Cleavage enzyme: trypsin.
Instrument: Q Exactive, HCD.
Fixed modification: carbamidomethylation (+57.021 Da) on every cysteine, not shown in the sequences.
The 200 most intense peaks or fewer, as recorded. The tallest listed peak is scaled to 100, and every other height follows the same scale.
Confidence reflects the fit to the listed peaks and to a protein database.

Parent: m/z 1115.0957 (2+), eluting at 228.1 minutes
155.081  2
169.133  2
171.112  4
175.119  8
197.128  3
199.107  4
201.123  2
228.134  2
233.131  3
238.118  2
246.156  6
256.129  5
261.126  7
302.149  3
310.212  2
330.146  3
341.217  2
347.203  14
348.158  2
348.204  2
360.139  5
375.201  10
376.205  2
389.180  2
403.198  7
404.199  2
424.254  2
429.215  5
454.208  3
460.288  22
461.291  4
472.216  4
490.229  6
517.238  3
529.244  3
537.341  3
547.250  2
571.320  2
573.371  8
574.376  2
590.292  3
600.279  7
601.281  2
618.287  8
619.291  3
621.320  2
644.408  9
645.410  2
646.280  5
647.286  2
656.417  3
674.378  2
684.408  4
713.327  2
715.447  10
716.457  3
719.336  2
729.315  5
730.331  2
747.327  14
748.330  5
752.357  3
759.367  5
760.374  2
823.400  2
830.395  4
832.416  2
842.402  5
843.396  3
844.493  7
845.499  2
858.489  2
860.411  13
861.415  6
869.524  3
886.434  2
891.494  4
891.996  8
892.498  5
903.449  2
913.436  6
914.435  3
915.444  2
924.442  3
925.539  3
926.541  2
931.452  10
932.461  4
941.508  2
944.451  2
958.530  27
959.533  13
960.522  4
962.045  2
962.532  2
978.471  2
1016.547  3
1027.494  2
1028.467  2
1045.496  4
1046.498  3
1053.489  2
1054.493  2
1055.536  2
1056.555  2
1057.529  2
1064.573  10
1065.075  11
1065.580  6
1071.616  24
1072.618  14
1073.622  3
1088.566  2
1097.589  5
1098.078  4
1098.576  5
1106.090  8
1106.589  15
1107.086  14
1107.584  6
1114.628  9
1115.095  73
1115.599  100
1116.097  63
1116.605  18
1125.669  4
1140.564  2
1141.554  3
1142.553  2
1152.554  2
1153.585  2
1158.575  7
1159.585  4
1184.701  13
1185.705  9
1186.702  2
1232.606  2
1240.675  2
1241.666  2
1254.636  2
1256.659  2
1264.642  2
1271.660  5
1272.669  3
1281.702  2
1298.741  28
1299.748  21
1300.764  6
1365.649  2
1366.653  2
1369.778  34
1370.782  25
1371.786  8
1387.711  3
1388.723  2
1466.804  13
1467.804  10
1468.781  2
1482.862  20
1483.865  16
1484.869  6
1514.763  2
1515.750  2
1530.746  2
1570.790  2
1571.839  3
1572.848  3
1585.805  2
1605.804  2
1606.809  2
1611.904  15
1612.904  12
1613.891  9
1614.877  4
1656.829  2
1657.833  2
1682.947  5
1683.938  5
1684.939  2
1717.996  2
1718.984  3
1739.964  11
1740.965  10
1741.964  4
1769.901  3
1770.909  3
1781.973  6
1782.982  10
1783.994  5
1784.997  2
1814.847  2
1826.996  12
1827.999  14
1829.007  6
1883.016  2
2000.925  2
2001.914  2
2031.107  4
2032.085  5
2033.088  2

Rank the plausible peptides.
TPGFSGAELANLINEAAILTAR - 99%

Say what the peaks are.
155.081 (int(PG)), 171.112 (a2), 175.119 (y1), 199.107 (b2), 228.134 (a3), 238.118 (b3-H2O), 246.156 (y2), 256.129 (b3), 302.149 (int(PGF)), 341.217 (int(NLI)), 347.203 (y3), 348.204 (y3+i), 375.201 (a4), 376.205 (a4+i), 389.180 (int(PGFS)), 403.198 (b4), 404.199 (b4+i), 460.288 (y4), 461.291 (y4+i), 472.216 (b5-H2O), 490.229 (b5), 517.238 (int(PGFSGA)), 529.244 (b6-H2O), 547.250 (b6), 573.371 (y5), 574.376 (y5+i), 590.292 (a7), 600.279 (b7-H2O), 601.281 (b7-H2O+i), 618.287 (b7), 619.291 (b7+i), 644.408 (y6), 645.410 (y6+i), 715.447 (y7), 716.457 (y7+i), 719.336 (a8), 729.315 (b8-H2O), 747.327 (b8), 748.330 (b8+i), 832.416 (a9), 842.402 (b9-H2O), 844.493 (y8), 845.499 (y8+i), 860.411 (b9), 861.415 (b9+i), 913.436 (b10-H2O), 914.435 (b10-H2O+i), 915.444 (b10-H2O+2i), 931.452 (b10), 932.461 (b10+i), 941.508 (y9-NH3), 958.530 (y9), 959.533 (y9+i), 1028.467 (b11-NH3), 1045.496 (b11), 1046.498 (b11+i), 1064.573 (y21^2), 1065.075 (y21^2+i), 1065.580 (y21^2+2i), 1071.616 (y10), 1072.618 (y10+i), 1073.622 (y10+2i), 1106.090 (precursor-H2O^2), 1106.589 (precursor-NH3^2), 1107.086 (precursor-NH3^2+i), 1107.584 (precursor-NH3^2+2i), 1115.095 (precursor^2), 1115.599 (precursor^2+i), 1116.097 (precursor^2+2i), 1116.605 (precursor^2+3i), 1140.564 (b12-H2O), 1141.554 (b12-NH3), 1142.553 (b12-NH3+i), 1158.575 (b12), 1159.585 (b12+i), 1184.701 (y11), 1185.705 (y11+i), 1186.702 (y11+2i), 1254.636 (b13-NH3), 1271.660 (b13), 1272.669 (b13+i), 1298.741 (y12), 1299.748 (y12+i), 1369.778 (y13), 1370.782 (y13+i), 1371.786 (y13+2i), 1482.862 (y14), 1483.865 (y14+i), 1484.869 (y14+2i), 1611.904 (y15), 1612.904 (y15+i), 1656.829 (b17), 1657.833 (b17+i), 1682.947 (y16), 1683.938 (y16+i), 1684.939 (y16+2i), 1739.964 (y17), 1740.965 (y17+i), 1741.964 (y17+2i), 1769.901 (b18), 1770.909 (b18+i), 1826.996 (y18), 1827.999 (y18+i), 1829.007 (y18+2i)

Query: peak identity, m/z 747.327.
At m/z 747.327: b8, corresponding to the first 8 residues (TPGFSGAE), charge 1+.

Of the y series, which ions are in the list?
y1, y2, y3, y4, y5, y6, y7, y8, y9, y10, y11, y12, y13, y14, y15, y16, y17, y18 and y21.